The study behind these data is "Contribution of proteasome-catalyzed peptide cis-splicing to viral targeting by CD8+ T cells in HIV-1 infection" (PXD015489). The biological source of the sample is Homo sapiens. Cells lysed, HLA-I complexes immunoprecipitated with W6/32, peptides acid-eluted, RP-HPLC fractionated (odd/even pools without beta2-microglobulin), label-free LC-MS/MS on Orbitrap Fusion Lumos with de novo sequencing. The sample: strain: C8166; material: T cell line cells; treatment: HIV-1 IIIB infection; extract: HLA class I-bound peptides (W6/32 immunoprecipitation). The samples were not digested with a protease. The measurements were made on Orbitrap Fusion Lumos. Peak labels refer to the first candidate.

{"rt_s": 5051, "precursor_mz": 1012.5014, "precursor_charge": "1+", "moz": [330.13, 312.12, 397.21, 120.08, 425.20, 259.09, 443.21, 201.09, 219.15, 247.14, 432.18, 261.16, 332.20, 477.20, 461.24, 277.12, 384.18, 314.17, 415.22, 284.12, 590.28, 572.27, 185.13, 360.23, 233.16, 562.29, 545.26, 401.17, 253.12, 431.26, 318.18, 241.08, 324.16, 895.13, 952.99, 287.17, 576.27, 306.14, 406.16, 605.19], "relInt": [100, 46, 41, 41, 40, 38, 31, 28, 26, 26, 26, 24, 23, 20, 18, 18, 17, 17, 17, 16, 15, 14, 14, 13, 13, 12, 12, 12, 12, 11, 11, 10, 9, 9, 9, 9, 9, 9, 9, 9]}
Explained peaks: 330.13 b3 | 120.08 Imm-F | 425.20 b4-H2O | 259.09 b2 | 443.21 b4 | 332.20 int(ALF) | 461.24 int(EALF) | 314.17 int(EAL) | 415.22 a4 | 590.28 b5 | 572.27 b5-H2O | 360.23 int(LFV) | 562.29 a5 | 253.12 y2 | 431.26 int(ALFV) | 318.18 int(FVA) | 324.16 y3 | 306.14 y3-H2O
Interpretation: EEALFVASF [0.99]
Chemical formula: C48H69N9O15; Precursor error: +2.8 ppm; Protein's organism: Homo sapiens; Neutral mass: 1011.494 Da